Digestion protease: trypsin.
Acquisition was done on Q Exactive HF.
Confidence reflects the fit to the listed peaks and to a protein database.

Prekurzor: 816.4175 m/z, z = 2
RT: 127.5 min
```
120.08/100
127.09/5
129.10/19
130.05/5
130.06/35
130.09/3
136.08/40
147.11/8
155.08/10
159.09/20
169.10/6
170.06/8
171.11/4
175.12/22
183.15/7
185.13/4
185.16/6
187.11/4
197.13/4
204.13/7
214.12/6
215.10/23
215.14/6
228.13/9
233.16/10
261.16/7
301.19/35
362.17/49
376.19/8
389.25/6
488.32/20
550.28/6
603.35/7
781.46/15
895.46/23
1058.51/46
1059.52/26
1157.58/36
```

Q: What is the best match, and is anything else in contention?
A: VDFIVYYEDVLTR
Match probability: 99%

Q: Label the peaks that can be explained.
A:
ion	m/z
F immonium	120.08
b3	362.17
y8	1058.51
Y immonium	136.08
y9	1157.58
b2	215.10
y7	895.46
y1	175.12
y4	488.32
int. FI-CO	233.16
int. DFI	376.19
int. FI	261.16
y5	603.35
int. LT	215.14
y3	389.25
a2	187.11
int. LT-H2O	197.13